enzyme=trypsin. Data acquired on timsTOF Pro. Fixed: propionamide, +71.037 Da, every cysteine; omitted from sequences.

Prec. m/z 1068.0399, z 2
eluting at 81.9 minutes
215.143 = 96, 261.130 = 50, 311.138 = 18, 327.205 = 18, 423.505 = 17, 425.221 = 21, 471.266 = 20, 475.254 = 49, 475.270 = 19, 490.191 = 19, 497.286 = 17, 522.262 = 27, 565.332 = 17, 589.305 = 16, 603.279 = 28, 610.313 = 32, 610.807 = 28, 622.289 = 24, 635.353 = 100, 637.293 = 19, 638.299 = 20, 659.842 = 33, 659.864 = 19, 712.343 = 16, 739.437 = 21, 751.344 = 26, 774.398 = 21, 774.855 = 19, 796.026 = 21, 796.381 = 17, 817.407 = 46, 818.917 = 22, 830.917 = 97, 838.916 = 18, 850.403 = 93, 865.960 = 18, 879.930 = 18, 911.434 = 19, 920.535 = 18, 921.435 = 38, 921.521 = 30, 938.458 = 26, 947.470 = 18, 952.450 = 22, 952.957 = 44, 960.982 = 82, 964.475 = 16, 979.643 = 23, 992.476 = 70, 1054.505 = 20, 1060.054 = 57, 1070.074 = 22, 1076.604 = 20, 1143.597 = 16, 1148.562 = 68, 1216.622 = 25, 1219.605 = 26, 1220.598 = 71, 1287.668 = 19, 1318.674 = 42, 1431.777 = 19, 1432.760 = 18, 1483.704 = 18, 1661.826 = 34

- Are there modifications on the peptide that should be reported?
  No modifications to list.

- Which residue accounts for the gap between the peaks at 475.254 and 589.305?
  Between the peaks lies a gap of 114.051, matching asparagine (N), for which the residue mass is 114.043.

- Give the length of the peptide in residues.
  Length: 22 residues.

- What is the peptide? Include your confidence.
  AIEHADGGVAAGVAVLDNPYPV, probability 99%

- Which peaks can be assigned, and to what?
  y2 215.143, y4 475.254, y5 589.305, y7 817.407, y11 1143.597, b5 522.262, b6 637.293, b8 751.344, b9 850.403, b10 921.435, b11 992.476, b13 1148.562, b14 1219.605, b14++ 610.313, b15 1318.674, b15++ 659.842, b16 1431.777, b18++ 830.917, b20++ 960.982, b20-NH3++ 952.450, internal GVAV 327.205, internal DNPY 490.191, b20-NH3++ isotope 952.957